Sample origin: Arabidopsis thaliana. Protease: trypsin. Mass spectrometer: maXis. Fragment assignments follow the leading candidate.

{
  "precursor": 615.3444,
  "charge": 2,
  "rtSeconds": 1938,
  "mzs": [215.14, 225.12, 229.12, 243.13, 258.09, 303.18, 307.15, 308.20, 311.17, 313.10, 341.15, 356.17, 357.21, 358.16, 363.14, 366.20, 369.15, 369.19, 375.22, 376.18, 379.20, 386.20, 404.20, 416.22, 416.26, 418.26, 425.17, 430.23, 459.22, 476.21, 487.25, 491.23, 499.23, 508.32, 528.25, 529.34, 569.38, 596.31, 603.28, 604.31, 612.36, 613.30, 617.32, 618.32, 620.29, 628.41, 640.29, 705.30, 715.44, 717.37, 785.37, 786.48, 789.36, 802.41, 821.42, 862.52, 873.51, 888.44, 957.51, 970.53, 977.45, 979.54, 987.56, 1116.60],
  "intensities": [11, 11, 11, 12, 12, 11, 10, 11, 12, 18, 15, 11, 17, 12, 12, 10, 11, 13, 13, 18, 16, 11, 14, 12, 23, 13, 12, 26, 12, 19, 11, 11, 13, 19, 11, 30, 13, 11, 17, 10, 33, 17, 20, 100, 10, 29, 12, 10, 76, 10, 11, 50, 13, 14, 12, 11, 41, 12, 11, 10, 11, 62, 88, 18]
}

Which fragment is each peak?
| m/z | ion |
|---|---|
| 215.14 | a2 |
| 225.12 | b2-H2O |
| 243.13 | b2 |
| 303.18 | y2 |
| 416.26 | y3 |
| 529.34 | y4 |
| 628.41 | y5 |
| 715.44 | y6 |
| 786.48 | y7 |
| 873.51 | y8 |
| 970.53 | y9-NH3 |
| 987.56 | y9 |
| 1116.60 | y10 |

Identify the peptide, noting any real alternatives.
1. LENSASVLIQR: near certain

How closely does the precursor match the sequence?
We calculate m/z 615.3461, so the error is -2.7 ppm.

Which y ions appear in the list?
y2, y3, y4, y5, y6, y7, y8, y9 and y10.

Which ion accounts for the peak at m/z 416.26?
The ion y3 gives the peak at m/z 416.26; it corresponds to the last 3 residues (IQR), charge 1+.